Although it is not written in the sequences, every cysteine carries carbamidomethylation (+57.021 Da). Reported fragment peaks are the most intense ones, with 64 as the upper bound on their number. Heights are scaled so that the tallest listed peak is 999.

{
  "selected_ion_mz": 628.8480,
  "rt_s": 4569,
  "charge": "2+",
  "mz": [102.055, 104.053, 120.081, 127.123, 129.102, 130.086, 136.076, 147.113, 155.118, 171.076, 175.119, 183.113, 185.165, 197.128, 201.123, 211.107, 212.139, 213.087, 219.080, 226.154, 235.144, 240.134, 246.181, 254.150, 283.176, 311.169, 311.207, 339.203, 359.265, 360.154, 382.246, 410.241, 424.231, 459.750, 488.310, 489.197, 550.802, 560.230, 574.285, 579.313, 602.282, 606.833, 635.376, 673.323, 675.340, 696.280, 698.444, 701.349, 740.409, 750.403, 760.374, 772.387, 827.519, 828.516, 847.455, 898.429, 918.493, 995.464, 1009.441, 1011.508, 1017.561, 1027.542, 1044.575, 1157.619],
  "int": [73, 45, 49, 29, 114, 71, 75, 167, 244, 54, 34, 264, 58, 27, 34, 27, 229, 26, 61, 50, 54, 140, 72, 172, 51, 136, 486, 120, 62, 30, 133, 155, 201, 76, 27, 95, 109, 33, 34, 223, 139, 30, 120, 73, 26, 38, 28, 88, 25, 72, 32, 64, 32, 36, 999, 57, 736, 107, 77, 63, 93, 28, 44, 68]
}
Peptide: VGT[Dehydrated]VAPDFELVK [probable]
PTMs: dehydration on T3 | Intensity explained: 82% | Backbone bonds with an ion: 11 of 11 | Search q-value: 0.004 | From protein: Thiol peroxidase (tpx, A0A412XU27) | Species: Bacteroides intestinalis | Measured neutral mass: 1255.681 Da
What each peak is: Imm-E (102.055), Imm-F (120.081), a2 (129.102), y1-NH3 (130.086), y1 (147.113), int. T[Dehydrated]V-CO (155.118), int. T[Dehydrated]V (183.113), a3 (212.139), int. PD (213.087), b3 (240.134), y2 (246.181), int. T[Dehydrated]VA (254.150), int. GT[Dehydrated]VA (311.169), a4 (311.207), b4 (339.203), y3 (359.265), int. PDF (360.154), a5 (382.246), b5 (410.241), y7 2+ (424.231), y8 2+ (459.750), y4 (488.310), int. PDFE (489.197), y10 2+ (550.802), y11 2+ (579.313), int. PDFEL (602.282), y5 (635.376), int. PDFELV (701.349), y6 (750.403), y7 (847.455), b9 (898.429), y8 (918.493), b10 (1011.508), y9 (1017.561), y11 (1157.619)

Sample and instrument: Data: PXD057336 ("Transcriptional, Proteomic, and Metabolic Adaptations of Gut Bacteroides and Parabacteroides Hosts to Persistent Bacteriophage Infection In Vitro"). Digested with trypsin. Instrument = Orbitrap Exploris 480; fragmentation = HCD.